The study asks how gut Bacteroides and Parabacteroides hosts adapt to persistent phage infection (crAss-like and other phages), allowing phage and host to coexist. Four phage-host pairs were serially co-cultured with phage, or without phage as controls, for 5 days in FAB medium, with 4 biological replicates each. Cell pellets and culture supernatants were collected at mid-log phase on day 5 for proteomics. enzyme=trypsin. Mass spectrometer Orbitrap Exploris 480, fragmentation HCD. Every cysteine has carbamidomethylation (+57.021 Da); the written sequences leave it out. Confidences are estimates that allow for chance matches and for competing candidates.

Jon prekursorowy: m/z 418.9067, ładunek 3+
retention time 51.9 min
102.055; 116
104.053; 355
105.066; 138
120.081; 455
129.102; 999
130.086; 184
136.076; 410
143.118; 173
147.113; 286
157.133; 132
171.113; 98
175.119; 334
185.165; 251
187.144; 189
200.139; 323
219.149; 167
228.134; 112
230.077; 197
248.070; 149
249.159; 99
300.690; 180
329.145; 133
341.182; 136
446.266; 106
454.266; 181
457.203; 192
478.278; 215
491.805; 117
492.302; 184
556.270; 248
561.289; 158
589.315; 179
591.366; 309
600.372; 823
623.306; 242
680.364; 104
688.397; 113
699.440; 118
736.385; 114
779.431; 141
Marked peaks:
m/z 147.113: y_1
m/z 600.372: y_5
m/z 300.690: y_5^2+
m/z 699.440: y_6
m/z 228.134: b_2
m/z 457.203: b_4
m/z 556.270: b_5
m/z 129.102: y_1-H2O
m/z 130.086: y_1-NH3
m/z 200.139: a_2
m/z 329.145: int DNV
m/z 341.182: int PDK
m/z 454.266: int PDKL
Putative peptide: NIDNVVPDKLK (confidence 0.99)
Precursor mass error: +0.3 ppm; Explained intensity: 43%; Order not fixed by the main ion series: N1-I2, D3-N4, P7-L10